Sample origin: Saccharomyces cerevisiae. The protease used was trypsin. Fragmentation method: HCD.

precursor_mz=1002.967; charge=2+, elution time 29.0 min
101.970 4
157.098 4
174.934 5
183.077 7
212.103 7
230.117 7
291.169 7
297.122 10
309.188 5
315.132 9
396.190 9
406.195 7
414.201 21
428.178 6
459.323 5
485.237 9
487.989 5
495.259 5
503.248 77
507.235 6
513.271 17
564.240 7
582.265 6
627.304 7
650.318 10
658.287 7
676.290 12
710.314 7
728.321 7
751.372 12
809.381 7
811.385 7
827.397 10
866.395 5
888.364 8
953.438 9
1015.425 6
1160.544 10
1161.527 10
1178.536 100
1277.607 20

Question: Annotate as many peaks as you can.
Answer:
ion	m/z
y11	1178.536
y5	503.248
int(PSTQ)	414.201
y12	1277.607
int(PSTQV)	513.271
y7	751.372
y6	650.318
b8	827.397
y11-NH3	1161.527
b3-H2O	297.122
y9	953.438
y5-H2O	485.237
b3	315.132
b7-H2O	710.314
b7	728.321
b2-H2O	183.077
y3	291.169
int(NP)	212.103
y4	406.195
b8-H2O	809.381
int(TQ)	230.117
int(PQSD)	428.178
y8	866.395

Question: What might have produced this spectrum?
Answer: EANPSTQVPQSDTFPN[Deamidated]GSK
Certainty: high
Competing matches: nothing close

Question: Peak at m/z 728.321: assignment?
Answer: At m/z 728.321 the ion is b7, which denotes the first 7 residues (EANPSTQ), charge 1+.

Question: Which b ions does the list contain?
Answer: b3, b7 and b8.

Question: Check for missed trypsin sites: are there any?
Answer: Zero.

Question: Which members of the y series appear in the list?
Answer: y3, y4, y5, y6, y7, y8, y9, y11 and y12.